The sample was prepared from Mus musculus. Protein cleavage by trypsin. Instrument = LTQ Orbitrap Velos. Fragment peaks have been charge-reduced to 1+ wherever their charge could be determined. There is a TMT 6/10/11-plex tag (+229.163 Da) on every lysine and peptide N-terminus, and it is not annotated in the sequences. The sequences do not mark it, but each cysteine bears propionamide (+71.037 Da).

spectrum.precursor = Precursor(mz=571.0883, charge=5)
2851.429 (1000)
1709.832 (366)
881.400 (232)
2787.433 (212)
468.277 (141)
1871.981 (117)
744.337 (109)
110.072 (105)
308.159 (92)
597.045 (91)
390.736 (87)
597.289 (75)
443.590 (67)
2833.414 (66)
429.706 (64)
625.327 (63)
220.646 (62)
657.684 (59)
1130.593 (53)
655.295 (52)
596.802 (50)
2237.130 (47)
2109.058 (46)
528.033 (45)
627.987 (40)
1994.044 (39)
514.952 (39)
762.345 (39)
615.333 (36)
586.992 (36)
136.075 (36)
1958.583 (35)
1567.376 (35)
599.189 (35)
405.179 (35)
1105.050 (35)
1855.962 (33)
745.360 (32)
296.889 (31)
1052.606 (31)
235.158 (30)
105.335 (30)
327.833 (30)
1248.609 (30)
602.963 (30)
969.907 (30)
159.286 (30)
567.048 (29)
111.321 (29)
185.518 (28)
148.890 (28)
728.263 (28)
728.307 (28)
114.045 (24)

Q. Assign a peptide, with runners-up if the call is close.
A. THM[Oxidation]QDLKDVTNNVHYENYR [99%]

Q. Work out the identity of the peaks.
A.
744.337 y5
881.400 y6
655.295 y10++
762.345 y12++
1994.044 y14
2109.058 y15
2237.130 y16
468.277 b2
308.159 b3++
429.706 b5++
443.590 b7+++
514.952 b9+++
1871.981 b12
657.684 b13+++
1248.609 b17-H2O++
2851.429 precursor
110.072 H immonium
136.075 Y immonium

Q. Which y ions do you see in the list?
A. y5, y6, y10, y12, y14, y15 and y16.

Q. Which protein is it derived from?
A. Septin-7 (Septin7, O55131), residues 291 to 309.